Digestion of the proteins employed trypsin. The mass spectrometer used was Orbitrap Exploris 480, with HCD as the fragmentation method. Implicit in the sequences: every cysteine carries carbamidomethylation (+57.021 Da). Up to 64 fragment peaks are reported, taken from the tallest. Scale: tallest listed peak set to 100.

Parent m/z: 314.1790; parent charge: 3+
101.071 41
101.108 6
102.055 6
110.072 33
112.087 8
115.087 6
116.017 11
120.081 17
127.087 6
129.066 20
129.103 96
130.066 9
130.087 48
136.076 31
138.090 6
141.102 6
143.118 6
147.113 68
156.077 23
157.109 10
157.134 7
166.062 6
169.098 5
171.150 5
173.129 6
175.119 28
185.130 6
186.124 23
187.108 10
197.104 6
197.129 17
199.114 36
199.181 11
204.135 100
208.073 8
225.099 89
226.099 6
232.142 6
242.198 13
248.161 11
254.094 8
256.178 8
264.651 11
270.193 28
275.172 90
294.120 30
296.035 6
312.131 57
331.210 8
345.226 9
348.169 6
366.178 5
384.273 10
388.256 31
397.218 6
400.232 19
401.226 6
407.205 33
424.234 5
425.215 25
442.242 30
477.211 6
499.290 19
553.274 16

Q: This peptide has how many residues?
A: Length: 9 residues.

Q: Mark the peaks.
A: 101.07 [imm. Q], 101.11 [imm. K], 110.07 [imm. H], 129.07 [int AG], 129.10 [y1-H2O], 130.09 [y1-NH3], 138.09 [y3^2], 147.11 [y1], 157.13 [int LA-CO], 185.13 [int LA], 186.12 [y2-H2O], 187.11 [y2-NH3], 197.10 [a2], 204.14 [y2], 225.10 [b2], 275.17 [y3], 294.12 [b3-H2O], 312.13 [b3], 388.26 [y4], 397.22 [a4], 407.21 [b4-H2O], 425.22 [b4], 499.29 [y5-NH3], 553.27 [b5]

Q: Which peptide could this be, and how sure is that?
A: SHSLQLAGK
Certainty: firm

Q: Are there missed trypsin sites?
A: There are none.

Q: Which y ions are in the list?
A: y1, y2, y3 and y4.

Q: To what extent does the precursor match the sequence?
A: Theory gives m/z 314.1785; the error is then +1.5 ppm.

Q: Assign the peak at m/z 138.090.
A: The m/z 138.090 peak is y3^2, meaning the last 3 residues (AGK), charge 2+.